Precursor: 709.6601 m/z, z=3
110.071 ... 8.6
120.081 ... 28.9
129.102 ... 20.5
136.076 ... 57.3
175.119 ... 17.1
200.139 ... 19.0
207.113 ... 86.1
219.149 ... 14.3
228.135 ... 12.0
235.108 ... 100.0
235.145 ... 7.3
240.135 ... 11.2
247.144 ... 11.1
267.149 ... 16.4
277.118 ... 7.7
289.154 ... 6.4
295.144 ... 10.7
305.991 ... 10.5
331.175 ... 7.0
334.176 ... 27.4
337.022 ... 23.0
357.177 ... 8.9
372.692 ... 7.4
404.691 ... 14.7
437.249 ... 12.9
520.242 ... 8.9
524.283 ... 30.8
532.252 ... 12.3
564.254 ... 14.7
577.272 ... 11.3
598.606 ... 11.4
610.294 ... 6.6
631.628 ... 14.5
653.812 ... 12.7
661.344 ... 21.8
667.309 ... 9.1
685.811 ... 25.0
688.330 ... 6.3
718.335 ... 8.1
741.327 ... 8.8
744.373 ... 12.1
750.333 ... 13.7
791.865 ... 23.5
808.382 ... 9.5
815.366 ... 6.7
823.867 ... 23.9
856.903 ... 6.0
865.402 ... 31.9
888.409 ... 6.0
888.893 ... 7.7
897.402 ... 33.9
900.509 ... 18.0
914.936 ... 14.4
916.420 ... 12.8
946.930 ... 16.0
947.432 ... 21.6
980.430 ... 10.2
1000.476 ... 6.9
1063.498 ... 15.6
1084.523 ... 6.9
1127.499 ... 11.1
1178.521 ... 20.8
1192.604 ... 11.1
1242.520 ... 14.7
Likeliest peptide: AYVFFEKDFGDM[Oxidation]HSYVR
Assignment confidence: confident
Chemical formula: C99H135N23O28S
Calculated monoisotopic mass: 2125.9568 Da
Explained intensity: 80%
Cleavages seen: 13 of 16
Protein: Tribbles homolog 1 (TRIB1, Q96RU8)
Position in protein: 156-172
Taxon: Homo sapiens
Precursor neutral mass: 2125.958 Da
Marked peaks:
- 110.071: immonium H
- 120.081: immonium F
- 136.076: immonium Y
- 175.119: y1
- 207.113: a2
- 219.149: VF-CO internal
- 235.108: b2
- 247.144: VF internal
- 267.149: FF-CO internal
- 277.118: FE internal
- 295.144: FF internal
- 331.175: y5++
- 334.176: b3
- 372.692: y6-CH4SO++
- 404.691: y6++
- 437.249: y3
- 520.242: FEKD internal
- 524.283: y4
- 532.252: y9-CH4SO++
- 564.254: y9++
- 598.606: y14+++
- 631.628: y15+++
- 653.812: y11-CH4SO++
- 661.344: y5
- 685.811: y11++
- 688.330: precursor-CH4SO+++
- 718.335: y12-CH4SO++
- 741.327: y12-H2O++
- 750.333: y12++
- 791.865: y13-CH4SO++
- 808.382: y6
- 823.867: y13++
- 865.402: y14-CH4SO++
- 888.893: y14-NH3++
- 897.402: y14++
- 914.936: y15-CH4SO++
- 946.930: y15++
- 947.432: y15++ iso1
- 980.430: y8
- 1000.476: b8
- 1063.498: y9-CH4SO
- 1127.499: y9
- 1178.521: y10-CH4SO
- 1242.520: y10

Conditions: In terms of species, the sample is from Homo sapiens. Cleaved with trypsin. The fragments were produced by HCD.